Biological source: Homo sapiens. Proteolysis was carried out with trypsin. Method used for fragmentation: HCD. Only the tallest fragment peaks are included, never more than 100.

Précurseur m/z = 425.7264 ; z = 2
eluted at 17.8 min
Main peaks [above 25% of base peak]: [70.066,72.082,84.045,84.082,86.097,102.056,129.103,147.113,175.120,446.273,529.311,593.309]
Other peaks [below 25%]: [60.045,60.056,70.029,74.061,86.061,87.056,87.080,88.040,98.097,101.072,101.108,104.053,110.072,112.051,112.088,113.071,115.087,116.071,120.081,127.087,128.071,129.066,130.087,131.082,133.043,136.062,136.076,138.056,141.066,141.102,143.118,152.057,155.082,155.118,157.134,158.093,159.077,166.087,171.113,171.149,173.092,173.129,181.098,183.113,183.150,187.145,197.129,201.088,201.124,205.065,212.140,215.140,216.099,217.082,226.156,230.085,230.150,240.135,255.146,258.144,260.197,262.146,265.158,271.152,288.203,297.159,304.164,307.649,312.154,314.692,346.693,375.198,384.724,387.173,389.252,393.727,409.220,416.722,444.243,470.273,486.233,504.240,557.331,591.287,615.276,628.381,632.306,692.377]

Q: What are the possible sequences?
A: GTVM(ox)GTLR
Est. probability: 0.99
Also possible: none in contention

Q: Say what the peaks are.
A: 175.120 y1 | 288.203 y2 | 389.252 y3 | 446.273 y4 | 593.309 y5 | 297.159 y5++ | 692.377 y6 | 346.693 y6++ | 159.077 b2 | 258.144 b3 | 158.093 y1-NH3 | 529.311 y5-CH4SO | 265.158 y5-CH4SO++ | 628.381 y6-CH4SO | 314.692 y6-CH4SO++ | 141.066 b2-H2O | 240.135 b3-H2O | 387.173 b4-H2O | 131.082 a2 | 230.150 a3 | 393.727 p-CH4SO++ | 416.722 p-H2O++ | 72.082 immonium V | 74.061 immonium T | 86.097 immonium L/I | 104.053 immonium M | 112.088 immonium R-NH3
Looks chimeric with: KVESLSQEAER [z=3] - 304.164 y2 | 375.198 y3 | 444.243 b4 | 504.240 y4 | 557.331 b5 | 632.306 y5